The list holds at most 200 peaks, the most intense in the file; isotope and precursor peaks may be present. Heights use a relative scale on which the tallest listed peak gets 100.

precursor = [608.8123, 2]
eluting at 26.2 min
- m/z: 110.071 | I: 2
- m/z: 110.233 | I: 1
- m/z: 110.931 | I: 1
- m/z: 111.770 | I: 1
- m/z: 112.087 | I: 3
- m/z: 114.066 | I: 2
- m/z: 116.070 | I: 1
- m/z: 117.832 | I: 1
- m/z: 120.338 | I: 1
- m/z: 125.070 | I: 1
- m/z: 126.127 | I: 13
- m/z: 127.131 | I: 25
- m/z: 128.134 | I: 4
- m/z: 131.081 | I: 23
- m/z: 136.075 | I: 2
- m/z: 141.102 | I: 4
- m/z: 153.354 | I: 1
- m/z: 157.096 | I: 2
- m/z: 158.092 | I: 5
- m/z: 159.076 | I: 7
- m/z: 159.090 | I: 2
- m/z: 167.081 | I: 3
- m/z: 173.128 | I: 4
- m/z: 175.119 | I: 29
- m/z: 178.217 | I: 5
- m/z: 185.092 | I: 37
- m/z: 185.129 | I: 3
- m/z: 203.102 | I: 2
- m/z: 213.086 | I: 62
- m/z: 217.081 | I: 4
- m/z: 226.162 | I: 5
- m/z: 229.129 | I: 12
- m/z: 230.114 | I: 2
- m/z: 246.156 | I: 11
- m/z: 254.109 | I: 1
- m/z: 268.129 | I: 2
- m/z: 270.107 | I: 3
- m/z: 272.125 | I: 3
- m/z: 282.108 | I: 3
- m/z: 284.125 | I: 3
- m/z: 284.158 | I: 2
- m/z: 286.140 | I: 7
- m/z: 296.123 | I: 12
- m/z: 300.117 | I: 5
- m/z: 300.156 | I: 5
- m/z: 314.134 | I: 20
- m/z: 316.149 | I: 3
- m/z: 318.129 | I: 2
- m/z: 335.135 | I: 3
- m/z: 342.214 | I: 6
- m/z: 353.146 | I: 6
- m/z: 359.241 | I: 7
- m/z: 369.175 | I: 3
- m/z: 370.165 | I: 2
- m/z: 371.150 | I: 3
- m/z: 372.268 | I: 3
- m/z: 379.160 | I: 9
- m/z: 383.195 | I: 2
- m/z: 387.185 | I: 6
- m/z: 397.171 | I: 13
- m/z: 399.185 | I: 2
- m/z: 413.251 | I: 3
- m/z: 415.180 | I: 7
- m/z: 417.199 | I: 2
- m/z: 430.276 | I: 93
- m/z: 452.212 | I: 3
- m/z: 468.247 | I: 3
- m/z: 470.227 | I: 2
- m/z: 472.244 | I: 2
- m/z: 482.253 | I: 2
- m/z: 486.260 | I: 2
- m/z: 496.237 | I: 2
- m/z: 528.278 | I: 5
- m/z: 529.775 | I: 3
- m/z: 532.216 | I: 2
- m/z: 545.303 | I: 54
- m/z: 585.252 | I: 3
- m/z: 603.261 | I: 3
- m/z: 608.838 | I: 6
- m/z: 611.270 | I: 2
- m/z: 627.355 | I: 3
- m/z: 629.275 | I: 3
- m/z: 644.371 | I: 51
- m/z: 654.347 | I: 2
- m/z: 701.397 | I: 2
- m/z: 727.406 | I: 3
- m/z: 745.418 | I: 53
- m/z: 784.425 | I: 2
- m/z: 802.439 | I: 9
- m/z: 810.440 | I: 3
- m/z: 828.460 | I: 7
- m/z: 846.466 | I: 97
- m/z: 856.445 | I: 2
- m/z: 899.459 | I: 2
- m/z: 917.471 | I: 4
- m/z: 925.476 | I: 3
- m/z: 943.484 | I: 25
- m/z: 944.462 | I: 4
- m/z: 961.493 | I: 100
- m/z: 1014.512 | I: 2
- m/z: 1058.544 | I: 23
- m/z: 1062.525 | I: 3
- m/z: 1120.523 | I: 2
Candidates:
#1 SAPDTTVDALAR | very strong
Theoretical neutral mass: 1215.6095 Da
Mass error: +0.4 ppm
Stretches of unproven order: S1-A2
Identified fragments: R-NH3 immonium (112.087), a2 (131.081), y1-NH3 (158.092), b2 (159.076), y1 (175.119), internal-PD-CO (185.092), internal-AL (185.129), internal-TT (203.102), internal-PD (213.086), internal-DT (217.081), y2-NH3 (229.129), y2 (246.156), internal-APD (284.125), internal-VDA (286.140), internal-PDT-H2O (296.123), internal-DTT-H2O (300.117), internal-DAL (300.156), internal-PDT (314.134), internal-TVD (316.149), internal-DTT (318.129), y3-NH3 (342.214), b4-H2O (353.146), y3 (359.241), internal-TVDA (387.185), y4-NH3 (413.251), internal-PDTT (415.180), internal-DTTV (417.199), y4 (430.276), y9-H2O(2+) (472.244), y5-NH3 (528.278), y10(2+) (529.775), y5 (545.303), internal-PDTTVD (629.275), y6 (644.371), y7-H2O (727.406), y7 (745.418), y8-H2O (828.460), y8 (846.466), y9-H2O (943.484), y9-NH3 (944.462), y9 (961.493), y10 (1058.544)

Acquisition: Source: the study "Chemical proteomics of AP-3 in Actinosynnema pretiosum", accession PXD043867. The sample was taken from Actinosynnema pretiosum. Mycelial lysate incubated with probe, UV 365 nm crosslinking, click to biotin-azide, streptavidin enrichment, on-bead trypsin digestion, TMT 126 (dead-YNE) / 127 (QG-YNE) labelling; nanoLC PepMap C18, Orbitrap Fusion Lumos. The sample: strain: ATCC 31280; material: mycelium cell lysate; genotype: wild type; extract: photoaffinity probe pull-down, streptavidin enrichment; tmt mix: dead-YNE control probe (126) and QG-YNE AP-3 probe (127). The peptides result from digestion with trypsin. Peptides were fragmented with HCD and the spectra were recorded on Orbitrap Fusion Lumos.